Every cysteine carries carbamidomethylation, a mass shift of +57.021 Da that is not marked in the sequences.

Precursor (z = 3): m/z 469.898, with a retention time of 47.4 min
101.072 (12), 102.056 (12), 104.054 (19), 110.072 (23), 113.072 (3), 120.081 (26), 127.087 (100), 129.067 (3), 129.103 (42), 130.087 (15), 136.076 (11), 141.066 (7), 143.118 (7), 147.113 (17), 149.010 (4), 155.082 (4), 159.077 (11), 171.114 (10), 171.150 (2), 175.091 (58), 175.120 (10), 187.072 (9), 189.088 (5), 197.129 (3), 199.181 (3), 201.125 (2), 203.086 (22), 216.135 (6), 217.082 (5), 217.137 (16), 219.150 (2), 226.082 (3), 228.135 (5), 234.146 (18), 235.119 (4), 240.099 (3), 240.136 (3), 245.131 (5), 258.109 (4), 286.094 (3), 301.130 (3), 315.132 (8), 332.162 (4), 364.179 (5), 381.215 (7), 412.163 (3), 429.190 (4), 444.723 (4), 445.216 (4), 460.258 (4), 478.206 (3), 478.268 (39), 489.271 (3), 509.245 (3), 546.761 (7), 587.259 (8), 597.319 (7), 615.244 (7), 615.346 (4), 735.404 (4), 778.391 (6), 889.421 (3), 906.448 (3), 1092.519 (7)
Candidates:
1. AMIGEQYHPFSK - 99%
Modified residues: none | Molecular formula: C64H94N16O18S | Theoretical neutral mass: 1406.6653 Da | Share of listed intensity explained: 69% | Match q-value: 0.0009 | Precursor neutral mass: 1406.672 Da | Stretches of unproven order: A1-M2, G4-E5, Y7-H8
Fragment matches: [(101.072, "imm(Q)"), (102.056, "imm(E)"), (104.054, "imm(M)"), (110.072, "imm(H)"), (120.081, "imm(F)"), (129.103, "y1-H2O"), (130.087, "y1-NH3"), (136.076, "imm(Y)"), (143.118, "internal IG-CO"), (147.113, "y1"), (159.077, "internal GE-CO"), (171.114, "internal IG"), (175.091, "a2"), (187.072, "internal GE"), (203.086, "b2"), (216.135, "y2-H2O"), (217.137, "internal MI-CO"), (234.146, "y2"), (235.119, "internal HP"), (240.099, "internal EQ-H2O"), (245.131, "internal MI"), (258.109, "internal EQ"), (301.130, "internal YH"), (315.132, "internal GEQ"), (332.162, "internal PFS"), (381.215, "y3"), (429.190, "internal QYH"), (444.723, "y7-H2O++"), (445.216, "y7-NH3++"), (460.258, "y4-H2O"), (478.268, "y4"), (509.245, "y8-H2O++"), (546.761, "y9++"), (597.319, "y5-H2O"), (778.391, "y6"), (889.421, "y7-NH3"), (906.448, "y7"), (1092.519, "y9")]

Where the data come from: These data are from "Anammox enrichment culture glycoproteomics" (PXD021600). The study's record names Candidatus Kuenenia stuttgartensis and Candidatus Brocadia sapporoensis. Sample details: material: enrichment culture biomass. Peptides were generated by digestion with trypsin. Acquired on Q Exactive with HCD.